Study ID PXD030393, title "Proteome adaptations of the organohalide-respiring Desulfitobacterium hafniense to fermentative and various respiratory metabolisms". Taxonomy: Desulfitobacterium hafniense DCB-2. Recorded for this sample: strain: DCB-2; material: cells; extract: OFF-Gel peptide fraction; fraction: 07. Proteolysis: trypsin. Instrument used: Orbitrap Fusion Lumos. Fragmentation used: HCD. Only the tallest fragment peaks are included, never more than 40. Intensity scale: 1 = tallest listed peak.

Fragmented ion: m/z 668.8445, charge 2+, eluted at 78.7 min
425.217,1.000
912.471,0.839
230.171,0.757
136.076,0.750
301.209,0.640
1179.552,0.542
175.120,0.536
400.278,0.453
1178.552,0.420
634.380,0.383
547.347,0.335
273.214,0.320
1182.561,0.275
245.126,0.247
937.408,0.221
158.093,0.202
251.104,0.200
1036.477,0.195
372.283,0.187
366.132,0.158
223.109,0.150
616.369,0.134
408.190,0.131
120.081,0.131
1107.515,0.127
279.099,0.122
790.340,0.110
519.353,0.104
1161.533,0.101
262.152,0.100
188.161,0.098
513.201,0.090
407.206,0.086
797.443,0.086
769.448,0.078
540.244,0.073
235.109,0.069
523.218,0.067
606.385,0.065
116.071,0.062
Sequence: (+229.16)-AVFSYDYSR
Probability: 0.99
Mods: a TMT 6/10/11-plex tag on the N-terminus | Error: +6.2 ppm | Explained intensity: 85% | Bond coverage: 8 of 8 | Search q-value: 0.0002 | Source protein: Transcriptional regulator, GntR family (Dhaf_2044, B8FRU3) | Location: 168-176 | Taxon: Desulfitobacterium hafniense | Neutral mass: 1335.674 Da | Order not shown by the fragments: none
Peaks accounted for:
120.081  immonium F
136.076  immonium Y
158.093  y1-NH3
175.120  y1
223.109  int. SY-CO
230.171  cleaved tag
235.109  int. FS
245.126  y2-NH3
251.104  int. SY
262.152  y2
273.214  a1
279.099  int. YD
301.209  b1
366.132  int. SYD
372.283  a2
400.278  b2
407.206  y3-H2O
408.190  y3-NH3
425.217  y3
513.201  int. FSYD
519.353  a3
523.218  y4-NH3
540.244  y4
547.347  b3
606.385  a4
616.369  b4-H2O
634.380  b4
769.448  a5
790.340  y6
797.443  b5
912.471  b6
937.408  y7
1036.477  y8